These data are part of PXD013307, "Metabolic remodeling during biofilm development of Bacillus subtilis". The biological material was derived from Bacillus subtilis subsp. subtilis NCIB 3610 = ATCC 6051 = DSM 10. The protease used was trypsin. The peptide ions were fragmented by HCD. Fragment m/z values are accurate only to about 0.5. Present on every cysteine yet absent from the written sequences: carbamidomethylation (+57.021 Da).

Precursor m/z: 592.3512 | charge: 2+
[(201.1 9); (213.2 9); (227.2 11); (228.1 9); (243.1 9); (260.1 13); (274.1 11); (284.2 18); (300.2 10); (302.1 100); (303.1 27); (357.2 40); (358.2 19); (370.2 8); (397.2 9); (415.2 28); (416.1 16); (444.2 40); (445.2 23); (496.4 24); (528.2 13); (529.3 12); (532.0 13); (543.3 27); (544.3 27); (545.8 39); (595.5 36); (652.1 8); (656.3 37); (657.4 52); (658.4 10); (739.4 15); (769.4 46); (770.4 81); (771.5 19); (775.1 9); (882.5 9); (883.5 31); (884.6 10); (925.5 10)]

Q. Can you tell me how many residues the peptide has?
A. Peptide length = 11 residues.

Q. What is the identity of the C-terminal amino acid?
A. It is lysine (K).

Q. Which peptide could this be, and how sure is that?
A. DGEILIVSPIK
Estimated probability: 0.99
Lower-ranked matches: n/a

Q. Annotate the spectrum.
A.
- 243.1: y_2-NH3
- 260.1: y_2
- 274.1: a_3
- 302.1: b_3
- 357.2: y_3
- 397.2: b_4-H2O
- 415.2: b_4
- 444.2: y_4
- 528.2: b_5
- 543.3: y_5
- 656.3: y_6
- 769.4: y_7
- 882.5: y_8

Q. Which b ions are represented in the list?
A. b3, b4 and b5.